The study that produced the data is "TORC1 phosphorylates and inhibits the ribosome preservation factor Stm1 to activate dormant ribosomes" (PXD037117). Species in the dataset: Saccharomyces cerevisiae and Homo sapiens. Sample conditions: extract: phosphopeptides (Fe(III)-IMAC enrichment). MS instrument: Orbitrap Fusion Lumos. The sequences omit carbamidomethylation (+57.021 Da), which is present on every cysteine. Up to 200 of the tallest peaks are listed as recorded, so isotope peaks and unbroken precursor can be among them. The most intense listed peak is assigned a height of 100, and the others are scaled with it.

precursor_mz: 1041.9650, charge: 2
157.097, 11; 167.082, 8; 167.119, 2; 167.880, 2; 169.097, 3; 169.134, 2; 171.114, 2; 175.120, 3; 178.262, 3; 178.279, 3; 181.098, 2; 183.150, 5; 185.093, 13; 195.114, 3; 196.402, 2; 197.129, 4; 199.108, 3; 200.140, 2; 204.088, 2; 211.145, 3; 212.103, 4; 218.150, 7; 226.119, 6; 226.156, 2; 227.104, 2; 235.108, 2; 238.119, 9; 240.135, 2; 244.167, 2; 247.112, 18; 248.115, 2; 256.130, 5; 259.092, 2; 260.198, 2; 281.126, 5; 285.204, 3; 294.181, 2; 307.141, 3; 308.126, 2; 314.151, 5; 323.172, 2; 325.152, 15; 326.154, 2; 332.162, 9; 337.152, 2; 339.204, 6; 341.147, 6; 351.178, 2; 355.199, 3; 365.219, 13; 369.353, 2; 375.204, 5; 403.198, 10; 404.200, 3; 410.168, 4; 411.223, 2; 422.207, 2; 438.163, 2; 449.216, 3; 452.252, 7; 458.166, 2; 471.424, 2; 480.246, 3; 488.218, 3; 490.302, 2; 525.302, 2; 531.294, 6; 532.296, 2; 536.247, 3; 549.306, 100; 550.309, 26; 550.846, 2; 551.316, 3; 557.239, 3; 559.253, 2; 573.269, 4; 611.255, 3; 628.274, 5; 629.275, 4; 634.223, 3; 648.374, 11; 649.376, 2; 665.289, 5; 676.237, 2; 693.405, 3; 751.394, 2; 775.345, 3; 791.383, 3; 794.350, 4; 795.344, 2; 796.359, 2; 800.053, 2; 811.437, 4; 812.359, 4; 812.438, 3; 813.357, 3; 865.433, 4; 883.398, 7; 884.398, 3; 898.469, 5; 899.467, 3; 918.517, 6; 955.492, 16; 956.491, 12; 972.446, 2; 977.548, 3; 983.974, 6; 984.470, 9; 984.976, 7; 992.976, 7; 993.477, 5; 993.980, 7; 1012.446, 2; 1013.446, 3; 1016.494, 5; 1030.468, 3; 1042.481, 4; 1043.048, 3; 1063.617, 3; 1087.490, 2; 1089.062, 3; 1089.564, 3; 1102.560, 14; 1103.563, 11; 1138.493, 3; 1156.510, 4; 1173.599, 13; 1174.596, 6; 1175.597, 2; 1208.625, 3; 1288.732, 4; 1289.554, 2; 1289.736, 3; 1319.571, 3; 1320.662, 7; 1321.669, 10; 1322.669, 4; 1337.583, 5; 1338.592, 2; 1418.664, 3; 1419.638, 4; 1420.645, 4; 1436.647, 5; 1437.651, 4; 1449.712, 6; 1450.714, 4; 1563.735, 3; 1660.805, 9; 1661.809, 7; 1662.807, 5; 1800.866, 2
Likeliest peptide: SPAS[Phospho]PNEFAFGSYVPSFAK
P(correct): 0.98
Formula: C94H132N21O31P; Calculated monoisotopic mass: 2081.9136 Da; Matched intensity: 66%; Bonds covered: 15 of 18; Neutral mass: 2081.915 Da; Order not fixed by the main ion series: S1-P2, P5-N6, A18-K19
Explained peaks: 549.306 [y5], 550.309 [y5 13C], 955.492 [y9], 325.152 [b4-H3PO4], 1102.560 [y10], 185.093 [b2], 1173.599 [y11], 365.219 [y3], 956.491 [y9 13C], 1103.563 [y10 13C], 157.097 [a2], 648.374 [y6], 1321.669 [y12 13C], 403.198 [PSFA internal], 332.162 [PSF internal], 1660.805 [y15], 238.119 [b3-H2O], 167.082 [b2-H2O], 1320.662 [y12], 218.150 [y2], 1661.809 [y15 13C], 992.976 [precursor-H3PO4++], 883.398 [b9-H3PO4], 452.252 [y4], 993.980 [precursor-H3PO4++ 13C2], 531.294 [y5-H2O], 1174.596 [y11 13C], 1449.712 [y13], 341.147 [PNE internal], 1337.583 [b13-H3PO4], 993.477 [precursor-H3PO4++ 13C], 256.130 [b3], 1436.647 [b14-H3PO4], 1662.807 [y15 13C2], 314.151 [PSF-H2O internal], 898.469 [y8], 665.289 [b7-H3PO4], 1437.651 [b14-H3PO4 13C], 812.359 [b8-H3PO4], 811.437 [y7], 212.103 [PN internal], 1450.714 [y13 13C], 1322.669 [y12 13C2], 197.129 [VP internal], 551.316 [y5 13C2], 634.223 [b6], 812.438 [y7 13C], 1030.468 [b10-H3PO4], 169.097 [PA internal], 884.398 [b9-H3PO4 13C], 813.357 [b8-H3PO4 13C], 488.218 [PNEF internal], 899.467 [y8 13C], 404.200 [PSFA internal 13C], 536.247 [b6-H3PO4], 308.126 [GSY internal], 649.376 [y6 13C], 1175.597 [y11 13C2], 326.154 [b4-H3PO4 13C], 1338.592 [b13-H3PO4 13C], 1087.490 [b11-H3PO4], 1800.866 [y17-H3PO4], 422.207 [b5-H3PO4], 532.296 [y5-H2O 13C], 676.237 [PAS[Phospho]PNE internal], 559.253 [PNEFA internal], 235.108 [SF internal], 169.134 [VP-CO internal], 200.140 [y2-H2O]